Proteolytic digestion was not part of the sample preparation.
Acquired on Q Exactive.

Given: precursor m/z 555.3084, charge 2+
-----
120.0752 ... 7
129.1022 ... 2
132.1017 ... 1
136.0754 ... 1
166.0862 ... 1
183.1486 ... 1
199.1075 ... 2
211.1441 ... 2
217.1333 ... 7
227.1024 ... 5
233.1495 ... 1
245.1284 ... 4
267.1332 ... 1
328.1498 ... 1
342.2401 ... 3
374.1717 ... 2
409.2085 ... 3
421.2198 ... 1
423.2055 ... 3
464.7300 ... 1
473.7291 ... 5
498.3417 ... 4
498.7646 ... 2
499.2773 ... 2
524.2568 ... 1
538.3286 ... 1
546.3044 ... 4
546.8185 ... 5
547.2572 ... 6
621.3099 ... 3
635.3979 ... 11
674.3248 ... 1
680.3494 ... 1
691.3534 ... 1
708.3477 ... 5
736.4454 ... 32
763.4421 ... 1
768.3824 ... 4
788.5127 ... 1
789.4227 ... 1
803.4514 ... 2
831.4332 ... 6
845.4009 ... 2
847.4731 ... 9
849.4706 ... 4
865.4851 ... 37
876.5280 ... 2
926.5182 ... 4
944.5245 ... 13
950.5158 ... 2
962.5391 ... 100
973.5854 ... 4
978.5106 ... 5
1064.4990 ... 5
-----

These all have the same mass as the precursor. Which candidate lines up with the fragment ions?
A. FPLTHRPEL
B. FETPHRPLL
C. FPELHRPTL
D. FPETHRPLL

D, FPETHRPLL.

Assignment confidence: secure
Peak identities: y8 962.5391; y7 865.4851; y6 736.4454; y8-H2O 944.5245; y5 635.3979; y7-H2O 847.4731; a2 217.1333; internal PE 227.1024; b8 978.5106; y4 498.3417; b2 245.1284; precursor-H2O^2 546.3044; b6 768.3824; internal PETHR 621.3099; y3 342.2401; b3 374.1717; internal PE-CO 199.1075; a8 950.5158; internal PL 211.1441; internal PET 328.1498; internal PL-CO 183.1486; internal ETHR 524.2568; y1 132.1017